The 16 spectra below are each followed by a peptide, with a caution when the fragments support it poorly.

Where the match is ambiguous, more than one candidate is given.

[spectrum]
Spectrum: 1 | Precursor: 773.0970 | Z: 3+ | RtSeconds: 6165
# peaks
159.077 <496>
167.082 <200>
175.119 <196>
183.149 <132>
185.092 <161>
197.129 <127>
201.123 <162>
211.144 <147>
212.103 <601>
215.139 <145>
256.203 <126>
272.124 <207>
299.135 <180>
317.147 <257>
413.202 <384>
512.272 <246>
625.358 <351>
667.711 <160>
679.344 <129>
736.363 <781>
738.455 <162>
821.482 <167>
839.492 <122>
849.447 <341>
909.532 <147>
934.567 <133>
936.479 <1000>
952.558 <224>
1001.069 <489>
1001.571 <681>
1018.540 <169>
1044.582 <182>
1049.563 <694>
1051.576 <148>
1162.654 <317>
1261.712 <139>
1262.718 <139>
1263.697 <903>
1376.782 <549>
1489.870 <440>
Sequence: ASASPSLDVLITLLSLGSN[Ammonia-loss]GYKK, probability 70%; none of these, probability 30%
Identified fragments:
- b2, 159.077
- internal SP-18, 167.082
- internal SP, 185.092
- internal IT-18, 197.129
- internal SL, 201.123
- b3-18, 212.103
- internal IT, 215.139
- internal SPS, 272.124
- b4-18, 299.135
- b4, 317.147
- internal PSLD, 413.202
- internal PSLDV, 512.272
- internal PSLDVL, 625.358
- y6, 679.344
- y7, 736.363
- y8, 849.447
- y9, 936.479
- y19^2, 1001.069
- y19^2 M+1, 1001.571
- y20^2, 1044.582
- y10, 1049.563
- y11, 1162.654
- y12, 1263.697
- y13, 1376.782
- y14, 1489.870

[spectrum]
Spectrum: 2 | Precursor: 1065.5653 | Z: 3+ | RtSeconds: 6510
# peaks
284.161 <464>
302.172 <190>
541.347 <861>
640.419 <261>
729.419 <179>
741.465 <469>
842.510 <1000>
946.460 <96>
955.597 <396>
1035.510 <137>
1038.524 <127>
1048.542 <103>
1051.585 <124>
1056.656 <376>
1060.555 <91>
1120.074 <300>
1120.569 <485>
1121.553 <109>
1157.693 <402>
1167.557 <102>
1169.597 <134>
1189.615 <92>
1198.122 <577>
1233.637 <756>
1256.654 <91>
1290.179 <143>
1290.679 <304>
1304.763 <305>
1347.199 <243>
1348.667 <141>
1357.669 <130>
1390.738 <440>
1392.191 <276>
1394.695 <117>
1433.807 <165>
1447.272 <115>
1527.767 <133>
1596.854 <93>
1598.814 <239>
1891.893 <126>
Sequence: STLLSNLAGVYSEVAAYEFTTLTTVPGVIR plus a sodium ion in place of a proton (+21.982 Da), site not determined, probability 90%
Identified fragments:
- b3-18, 284.161
- b3, 302.172
- y5, 541.347
- y6, 640.419
- b7, 729.419
- y7, 741.465
- y8, 842.510
- y9, 955.597
- y10, 1056.656
- y20^2, 1120.074
- y20^2 M+1, 1120.569
- y11, 1157.693
- y21^2, 1169.597
- b12-17, 1189.615
- y22^2, 1198.122
- y23^2, 1233.637
- y24^2, 1290.179
- y24^2 M+1, 1290.679
- y12, 1304.763
- y25^2, 1347.199
- b13, 1357.669
- y13, 1433.807
- y27^2, 1447.272
- b15, 1527.767
- y14, 1596.854
- b16, 1598.814

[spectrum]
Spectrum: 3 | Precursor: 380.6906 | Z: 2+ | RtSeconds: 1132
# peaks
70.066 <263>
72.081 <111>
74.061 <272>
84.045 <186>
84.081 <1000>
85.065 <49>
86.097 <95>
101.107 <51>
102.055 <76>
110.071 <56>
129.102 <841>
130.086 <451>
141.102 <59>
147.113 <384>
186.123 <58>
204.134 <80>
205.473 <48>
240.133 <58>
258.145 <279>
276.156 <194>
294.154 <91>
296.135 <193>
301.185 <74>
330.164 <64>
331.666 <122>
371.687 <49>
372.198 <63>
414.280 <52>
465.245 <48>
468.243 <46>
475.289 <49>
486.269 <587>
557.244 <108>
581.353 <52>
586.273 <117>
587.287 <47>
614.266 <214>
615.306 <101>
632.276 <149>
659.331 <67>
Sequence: TH[Carbamidomethyl]FGGGK, probability 85%; none of these, probability 15%
Identified fragments:
- a1, 74.061
- Imm-K-17, 84.081
- Imm-K, 101.107
- Imm-H, 110.071
- y1-18, 129.102
- y1-17, 130.086
- y1, 147.113
- y2-18, 186.123
- y2, 204.134
- b2, 296.135
- y6^2, 330.164
- parent-18^2, 371.687
- y5, 465.245
- b5, 557.244
- a6, 586.273
- b6, 614.266
- y6, 659.331

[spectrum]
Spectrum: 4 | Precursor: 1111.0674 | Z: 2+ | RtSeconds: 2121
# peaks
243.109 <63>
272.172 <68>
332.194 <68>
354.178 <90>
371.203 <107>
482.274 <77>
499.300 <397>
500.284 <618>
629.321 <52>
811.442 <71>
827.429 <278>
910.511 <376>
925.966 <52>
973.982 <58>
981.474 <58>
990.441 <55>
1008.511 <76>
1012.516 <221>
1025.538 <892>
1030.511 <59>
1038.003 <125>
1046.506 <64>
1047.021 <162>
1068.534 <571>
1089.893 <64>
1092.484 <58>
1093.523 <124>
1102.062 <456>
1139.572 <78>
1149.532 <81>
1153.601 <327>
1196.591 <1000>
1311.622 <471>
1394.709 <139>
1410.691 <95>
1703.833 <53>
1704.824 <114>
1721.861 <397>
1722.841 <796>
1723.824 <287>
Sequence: KNQKPSQVN[Deamidated]GAPGSPTEPAGQK, probability 99%
Identified fragments:
- internal NQ, 243.109
- y3, 332.194
- b3-17, 354.178
- b3, 371.203
- b4-17, 482.274
- b4, 499.300
- y5, 500.284
- y6, 629.321
- b7, 811.442
- y8, 827.429
- b8, 910.511
- y19^2, 925.966
- b20^2, 973.982
- y20-17^2, 981.474
- b9-17, 1008.511
- b9, 1025.538
- b21^2, 1038.003
- y21^2, 1047.021
- y11, 1068.534
- parent-18^2, 1102.062
- y12, 1139.572
- b11, 1153.601
- y13, 1196.591
- y14, 1311.622
- b14, 1394.709
- y15, 1410.691
- b17-18, 1703.833
- b17-17, 1704.824
- b17, 1721.861
- y18, 1722.841

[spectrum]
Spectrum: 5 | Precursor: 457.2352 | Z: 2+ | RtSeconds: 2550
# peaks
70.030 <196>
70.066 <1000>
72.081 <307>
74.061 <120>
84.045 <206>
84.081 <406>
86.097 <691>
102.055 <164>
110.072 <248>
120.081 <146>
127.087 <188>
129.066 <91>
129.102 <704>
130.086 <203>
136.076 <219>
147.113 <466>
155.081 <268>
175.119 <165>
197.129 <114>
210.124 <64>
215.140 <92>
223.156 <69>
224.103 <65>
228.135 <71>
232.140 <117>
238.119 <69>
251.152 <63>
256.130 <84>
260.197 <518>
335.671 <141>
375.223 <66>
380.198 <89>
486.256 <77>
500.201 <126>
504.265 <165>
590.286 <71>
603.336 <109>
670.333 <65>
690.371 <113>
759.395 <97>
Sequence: GPS[Dehydrated]SVEDIK, probability 85%; GPSS[Dehydrated]VEDIK, probability 5%
The doubt is over which residue is modified.
Identified fragments (first sequence):
- Imm-P, 70.066
- Imm-V, 72.081
- Imm-E-18, 84.045
- Imm-K-17, 84.081
- Imm-L/I, 86.097
- Imm-E, 102.055
- a2, 127.087
- y1-18, 129.102
- y1-17, 130.086
- y1, 147.113
- b2, 155.081
- b3, 224.103
- internal S[Dehydrated]SV-18, 238.119
- internal S[Dehydrated]SV, 256.130
- y2, 260.197
- y3, 375.223
- y7^2, 380.198
- y4-18, 486.256
- y4, 504.265
- y5, 603.336
- y6, 690.371
- y7, 759.395

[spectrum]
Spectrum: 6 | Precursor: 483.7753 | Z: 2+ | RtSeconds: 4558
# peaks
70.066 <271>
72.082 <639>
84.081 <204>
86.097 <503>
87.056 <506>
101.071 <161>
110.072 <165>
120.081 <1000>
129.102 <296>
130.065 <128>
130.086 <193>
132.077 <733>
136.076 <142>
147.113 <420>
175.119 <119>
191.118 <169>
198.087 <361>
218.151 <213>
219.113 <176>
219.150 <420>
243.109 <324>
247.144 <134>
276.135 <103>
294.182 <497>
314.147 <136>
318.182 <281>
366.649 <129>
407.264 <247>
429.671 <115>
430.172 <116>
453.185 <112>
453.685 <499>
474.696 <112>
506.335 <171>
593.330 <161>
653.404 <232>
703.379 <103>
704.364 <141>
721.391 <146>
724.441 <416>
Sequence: [Carbamidomethyl]-GQAFVIFK, probability 70%; none of these, probability 30%
Identified fragments:
- Imm-V, 72.082
- Imm-K-17, 84.081
- Imm-L/I, 86.097
- a1, 87.056
- Imm-Q, 101.071
- Imm-F, 120.081
- y1-18, 129.102
- y1-17, 130.086
- y1, 147.113
- internal AF-28, 191.118
- internal AF, 219.113
- internal FV-28, 219.150
- b2, 243.109
- internal FV, 247.144
- y2, 294.182
- b3, 314.147
- internal AFV, 318.182
- y3, 407.264
- y4, 506.335
- y5, 653.404
- y6, 724.441

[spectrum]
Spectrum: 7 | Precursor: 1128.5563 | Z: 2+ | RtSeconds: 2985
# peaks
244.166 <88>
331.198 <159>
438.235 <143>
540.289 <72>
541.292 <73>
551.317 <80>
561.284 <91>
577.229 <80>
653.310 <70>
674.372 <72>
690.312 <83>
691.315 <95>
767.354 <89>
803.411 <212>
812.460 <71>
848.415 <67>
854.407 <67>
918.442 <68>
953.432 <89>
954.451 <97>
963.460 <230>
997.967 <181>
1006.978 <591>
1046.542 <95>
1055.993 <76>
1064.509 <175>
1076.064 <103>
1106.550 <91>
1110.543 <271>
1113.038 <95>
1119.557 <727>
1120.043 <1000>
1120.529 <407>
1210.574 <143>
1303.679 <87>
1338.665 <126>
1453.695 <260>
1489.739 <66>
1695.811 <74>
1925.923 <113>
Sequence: R[Methyl]GGSGSHNWGTVKDELTESPK, probability 80%; none of these, probability 20%
Identified fragments:
- y2, 244.166
- y3, 331.198
- y5, 561.284
- b7, 653.310
- y6, 674.372
- b8, 767.354
- y7, 803.411
- b16^2, 848.415
- y8, 918.442
- b9, 953.432
- b18-18^2, 954.451
- b18^2, 963.460
- b19-18^2, 997.967
- b19^2, 1006.978
- y9, 1046.542
- parent-18^2, 1119.557
- parent-17^2, 1120.043
- b12, 1210.574
- y12, 1303.679
- b13, 1338.665
- b14, 1453.695
- y13, 1489.739
- b16, 1695.811
- b18, 1925.923

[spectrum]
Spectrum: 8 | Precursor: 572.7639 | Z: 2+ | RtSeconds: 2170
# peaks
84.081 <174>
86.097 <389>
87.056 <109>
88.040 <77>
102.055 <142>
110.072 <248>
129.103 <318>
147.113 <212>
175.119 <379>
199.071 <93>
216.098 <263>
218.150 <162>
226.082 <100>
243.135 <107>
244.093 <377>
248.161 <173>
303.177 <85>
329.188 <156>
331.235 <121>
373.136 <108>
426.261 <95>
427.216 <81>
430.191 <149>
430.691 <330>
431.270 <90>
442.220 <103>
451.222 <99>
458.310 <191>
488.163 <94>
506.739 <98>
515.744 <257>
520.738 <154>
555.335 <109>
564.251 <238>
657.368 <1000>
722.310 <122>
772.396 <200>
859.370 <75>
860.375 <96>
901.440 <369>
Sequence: NEEDPEKQR, probability 99%
Identified fragments:
- Imm-K-17, 84.081
- a1, 87.056
- Imm-D, 88.040
- Imm-E, 102.055
- y1, 175.119
- a2, 216.098
- b2-18, 226.082
- b2, 244.093
- y2, 303.177
- y5^2, 329.188
- b3, 373.136
- y3, 431.270
- y7-18^2, 442.220
- y7^2, 451.222
- b4, 488.163
- y8-18^2, 506.739
- y8^2, 515.744
- parent-17^2, 564.251
- y5, 657.368
- y6, 772.396
- y7, 901.440

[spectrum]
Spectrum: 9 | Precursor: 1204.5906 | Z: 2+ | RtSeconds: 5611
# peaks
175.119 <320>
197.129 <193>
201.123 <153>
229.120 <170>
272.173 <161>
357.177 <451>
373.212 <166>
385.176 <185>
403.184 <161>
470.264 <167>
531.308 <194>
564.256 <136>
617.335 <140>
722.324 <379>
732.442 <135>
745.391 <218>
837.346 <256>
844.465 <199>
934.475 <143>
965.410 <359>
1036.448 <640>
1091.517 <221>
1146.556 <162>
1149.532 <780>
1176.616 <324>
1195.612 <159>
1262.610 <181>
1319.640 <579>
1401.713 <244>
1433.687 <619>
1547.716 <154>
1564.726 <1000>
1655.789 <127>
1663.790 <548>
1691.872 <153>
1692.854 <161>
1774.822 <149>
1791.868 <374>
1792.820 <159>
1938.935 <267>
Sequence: VEQLFQVMNGILAQDSAC[Propionamide]SQR, probability 70%; none of these, probability 30%
Identified fragments:
- y1, 175.119
- a2, 201.123
- b2, 229.120
- b3, 357.177
- b4, 470.264
- y4, 564.256
- b5, 617.335
- y6, 722.324
- b6, 745.391
- y7, 837.346
- b7, 844.465
- y8, 965.410
- y9, 1036.448
- b10, 1146.556
- y10, 1149.532
- y11, 1262.610
- y12, 1319.640
- y13, 1433.687
- y14-17, 1547.716
- y14, 1564.726
- y15, 1663.790
- y16-17, 1774.822
- y16, 1791.868
- y17, 1938.935

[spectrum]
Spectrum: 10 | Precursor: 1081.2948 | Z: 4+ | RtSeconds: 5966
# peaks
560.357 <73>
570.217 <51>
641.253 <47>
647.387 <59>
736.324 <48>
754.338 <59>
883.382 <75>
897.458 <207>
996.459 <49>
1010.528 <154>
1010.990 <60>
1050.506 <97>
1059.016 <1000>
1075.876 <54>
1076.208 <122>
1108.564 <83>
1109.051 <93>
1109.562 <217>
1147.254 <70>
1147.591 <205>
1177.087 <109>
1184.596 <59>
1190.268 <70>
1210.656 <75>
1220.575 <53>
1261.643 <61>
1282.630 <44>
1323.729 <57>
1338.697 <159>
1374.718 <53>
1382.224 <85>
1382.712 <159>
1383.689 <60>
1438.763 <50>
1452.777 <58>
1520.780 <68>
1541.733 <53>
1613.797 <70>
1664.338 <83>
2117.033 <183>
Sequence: FGYSDALELTADYLSPLIHVPPGC[Propionamide]STELNHLGYQFVQR, probability 35%; none of these, probability 65%
Identified fragments:
- internal PLIHV, 560.357
- b5, 570.217
- b6, 641.253
- b7-18, 736.324
- b7, 754.338
- b8, 883.382
- y7, 897.458
- b9, 996.459
- y8, 1010.528
- y18-17^2, 1050.506
- y18^2, 1059.016
- y28^3, 1075.876
- y28^3 M+1, 1076.208
- y19^2, 1108.564
- y29^3, 1109.562
- y30^3, 1147.254
- y9, 1147.591
- y20^2, 1177.087
- y31^3, 1190.268
- y10, 1261.643
- y23^2, 1338.697
- y11, 1374.718
- y24^2, 1382.224
- y25^2, 1438.763
- b14-18, 1541.733
- y18, 2117.033

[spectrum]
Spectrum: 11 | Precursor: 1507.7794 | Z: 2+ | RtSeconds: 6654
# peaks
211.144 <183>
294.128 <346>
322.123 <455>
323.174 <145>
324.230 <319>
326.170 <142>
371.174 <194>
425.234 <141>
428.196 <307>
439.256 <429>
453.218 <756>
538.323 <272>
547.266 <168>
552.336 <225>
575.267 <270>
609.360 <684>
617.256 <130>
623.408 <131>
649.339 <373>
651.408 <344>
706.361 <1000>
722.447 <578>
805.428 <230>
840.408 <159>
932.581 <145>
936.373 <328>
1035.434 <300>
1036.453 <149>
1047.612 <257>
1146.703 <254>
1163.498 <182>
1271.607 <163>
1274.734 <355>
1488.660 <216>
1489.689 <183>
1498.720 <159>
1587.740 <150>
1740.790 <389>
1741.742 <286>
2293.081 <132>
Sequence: LPIIDVAPLDVGAPDQEFGFDVGPVC[Propionamide]FL, probability 40%; none of these, probability 60%
Identified fragments:
- b2, 211.144
- internal C[Propionamide]F-28, 294.128
- internal C[Propionamide]F, 322.123
- b3, 324.230
- internal PLD, 326.170
- internal PVC[Propionamide], 371.174
- internal GPVC[Propionamide], 428.196
- internal PIID, 439.256
- y3, 453.218
- internal PIIDV, 538.323
- b5, 552.336
- internal PIIDVA, 609.360
- internal PDQEF, 617.256
- y5, 649.339
- b6, 651.408
- y6, 706.361
- b7, 722.447
- y7, 805.428
- b9, 932.581
- b10, 1047.612
- y11, 1271.607
- b13, 1274.734
- y15, 1740.790
- y21, 2293.081

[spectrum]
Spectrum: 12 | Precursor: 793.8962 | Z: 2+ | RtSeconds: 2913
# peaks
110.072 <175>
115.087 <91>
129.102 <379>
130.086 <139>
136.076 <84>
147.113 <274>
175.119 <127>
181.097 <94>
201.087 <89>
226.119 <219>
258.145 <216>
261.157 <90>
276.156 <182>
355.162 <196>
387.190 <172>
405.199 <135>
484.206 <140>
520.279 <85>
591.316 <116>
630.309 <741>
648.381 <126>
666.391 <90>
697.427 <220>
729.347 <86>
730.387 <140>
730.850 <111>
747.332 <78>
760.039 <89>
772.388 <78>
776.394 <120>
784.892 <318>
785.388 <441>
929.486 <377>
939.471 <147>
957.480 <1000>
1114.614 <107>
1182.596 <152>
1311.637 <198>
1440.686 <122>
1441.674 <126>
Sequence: EFEGR[Methyl]GGPLPQEEK, probability 35%; none of these, probability 65%
Identified fragments:
- y1-18, 129.102
- y1-17, 130.086
- y1, 147.113
- internal PQ, 226.119
- y2-18, 258.145
- y2, 276.156
- internal PQE, 355.162
- y3-18, 387.190
- y3, 405.199
- internal PQEE, 484.206
- y11^2, 591.316
- y5, 630.309
- b7, 747.332
- parent-18^2, 784.892
- parent-17^2, 785.388
- a9, 929.486
- b9-18, 939.471
- b9, 957.480
- b11, 1182.596
- b12, 1311.637
- b13, 1440.686

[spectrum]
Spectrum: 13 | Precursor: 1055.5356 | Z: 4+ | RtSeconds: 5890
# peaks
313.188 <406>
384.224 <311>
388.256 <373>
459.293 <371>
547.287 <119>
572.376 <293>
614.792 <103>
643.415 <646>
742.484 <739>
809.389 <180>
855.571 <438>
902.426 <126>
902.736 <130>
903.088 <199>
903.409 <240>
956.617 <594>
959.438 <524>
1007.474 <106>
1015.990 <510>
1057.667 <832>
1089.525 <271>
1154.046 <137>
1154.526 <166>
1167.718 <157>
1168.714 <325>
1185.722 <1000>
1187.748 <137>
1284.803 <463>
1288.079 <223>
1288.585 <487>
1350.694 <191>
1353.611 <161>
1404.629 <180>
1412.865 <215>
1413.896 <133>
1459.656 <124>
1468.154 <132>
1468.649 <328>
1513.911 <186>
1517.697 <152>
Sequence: AIQAYGM[Oxidation]KPHDIFEANDLFEN[Ammonia-loss]GNMTQVQTTLVALAGLAK, probability 35%; AIQAYGM[Oxidation]KPHDIFEANDLFENGN[Ammonia-loss]MTQVQTTLVALAGLAK, probability 35%; none of these, probability 30%
The doubt is over which residue is modified.
Identified fragments (first sequence):
- b3, 313.188
- b4, 384.224
- y4, 388.256
- y5, 459.293
- b5, 547.287
- y6, 572.376
- b11^2, 614.792
- y7, 643.415
- y8, 742.484
- b14^2, 809.389
- y9, 855.571
- b24^3, 902.736
- y10, 956.617
- b17^2, 959.438
- b18-17^2, 1007.474
- b18^2, 1015.990
- y11, 1057.667
- b19^2, 1089.525
- b20^2, 1154.046
- y12-18, 1167.718
- y12-17, 1168.714
- y12, 1185.722
- y13, 1284.803
- b23^2, 1288.079
- b23^2 M+1, 1288.585
- b24^2, 1353.611
- y14, 1412.865
- b26-17^2, 1459.656
- b26^2, 1468.154
- b26^2 M+1, 1468.649
- y15, 1513.911
- b27^2, 1517.697

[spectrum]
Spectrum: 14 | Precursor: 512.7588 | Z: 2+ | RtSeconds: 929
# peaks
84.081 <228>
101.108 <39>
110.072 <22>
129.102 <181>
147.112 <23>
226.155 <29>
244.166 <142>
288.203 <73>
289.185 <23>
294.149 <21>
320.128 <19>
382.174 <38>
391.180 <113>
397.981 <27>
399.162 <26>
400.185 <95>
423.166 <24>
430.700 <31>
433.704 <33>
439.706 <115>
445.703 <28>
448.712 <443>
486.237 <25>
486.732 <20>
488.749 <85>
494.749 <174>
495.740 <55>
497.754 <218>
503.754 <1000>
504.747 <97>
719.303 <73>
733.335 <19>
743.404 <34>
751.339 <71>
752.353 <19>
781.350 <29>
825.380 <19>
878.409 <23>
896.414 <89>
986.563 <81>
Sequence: KAASGEAKPK plus a calcium ion in place of two protons (+37.947 Da), site not determined, probability 30%; none of these, probability 70%
Identified fragments:
- Imm-K-17, 84.081
- a1, 101.108
- y1-18, 129.102
- y1, 147.112
- y2-18, 226.155
- y2, 244.166
- b8-18^2, 382.174
- b8^2, 391.180
- b9-18^2, 430.700
- b9^2, 439.706
- y9^2, 448.712
- parent-18^2, 503.754
- b8, 781.350
- y8, 825.380
- b9, 878.409
- y9, 896.414

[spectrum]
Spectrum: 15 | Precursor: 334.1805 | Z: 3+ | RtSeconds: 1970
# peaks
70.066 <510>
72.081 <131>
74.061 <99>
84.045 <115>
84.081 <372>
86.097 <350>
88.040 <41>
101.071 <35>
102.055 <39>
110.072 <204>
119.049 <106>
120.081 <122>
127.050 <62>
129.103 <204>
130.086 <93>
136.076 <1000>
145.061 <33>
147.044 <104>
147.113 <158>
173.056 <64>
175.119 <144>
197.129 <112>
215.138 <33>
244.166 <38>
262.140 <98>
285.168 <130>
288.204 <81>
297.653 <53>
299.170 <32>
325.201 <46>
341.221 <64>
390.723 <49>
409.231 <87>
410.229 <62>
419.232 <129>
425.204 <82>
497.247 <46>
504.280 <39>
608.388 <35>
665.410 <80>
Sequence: YGDGPR[Methyl]PPK, probability 85%; none of these, probability 15%
Identified fragments:
- Imm-P, 70.066
- y1^2, 74.061
- Imm-K-17, 84.081
- Imm-D, 88.040
- y1-18, 129.103
- y1-17, 130.086
- Imm-Y, 136.076
- internal GD-28, 145.061
- y1, 147.113
- internal GD, 173.056
- y2, 244.166
- internal GPR[Methyl], 325.201
- y3, 341.221
- y7^2, 390.723
- y8-18^2, 410.229
- y8^2, 419.232
- y5, 608.388
- y6, 665.410

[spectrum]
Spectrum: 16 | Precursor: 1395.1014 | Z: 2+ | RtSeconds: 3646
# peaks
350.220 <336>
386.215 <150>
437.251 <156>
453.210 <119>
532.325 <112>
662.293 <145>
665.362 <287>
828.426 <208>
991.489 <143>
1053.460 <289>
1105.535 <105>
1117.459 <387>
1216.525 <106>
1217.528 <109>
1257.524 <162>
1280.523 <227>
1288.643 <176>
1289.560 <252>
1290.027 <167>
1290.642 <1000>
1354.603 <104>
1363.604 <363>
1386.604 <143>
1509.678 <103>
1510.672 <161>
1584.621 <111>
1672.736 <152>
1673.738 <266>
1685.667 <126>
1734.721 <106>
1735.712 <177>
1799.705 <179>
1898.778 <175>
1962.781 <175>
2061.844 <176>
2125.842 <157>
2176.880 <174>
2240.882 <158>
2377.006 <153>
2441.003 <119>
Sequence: IVHSLDYYNTC[Propionamide]EYPNEDEM[Oxidation]PNR, probability 40%; none of these, probability 60%
Identified fragments:
- b3, 350.220
- y3, 386.215
- b4, 437.251
- internal HSLD, 453.210
- b5-18, 532.325
- y5, 662.293
- b6, 665.362
- b7, 828.426
- b8, 991.489
- y9-64, 1053.460
- b9, 1105.535
- y9, 1117.459
- y10-64, 1216.525
- y10-64 M+1, 1217.528
- y10, 1280.523
- b11-17, 1363.604
- b12, 1509.678
- b12 M+1, 1510.672
- b13, 1672.736
- b13 M+1, 1673.738

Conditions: Material from Homo sapiens was analysed. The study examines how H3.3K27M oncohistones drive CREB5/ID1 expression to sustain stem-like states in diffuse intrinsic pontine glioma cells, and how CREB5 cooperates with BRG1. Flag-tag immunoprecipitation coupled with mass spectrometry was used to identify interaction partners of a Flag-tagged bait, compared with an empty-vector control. Sample details: material: anti-Flag immunoprecipitate from whole-cell lysate; extract: Flag affinity pull-down, SDS-PAGE gel bands. Digestion enzyme: trypsin. Mass spectrometer Q Exactive HF, fragmentation HCD.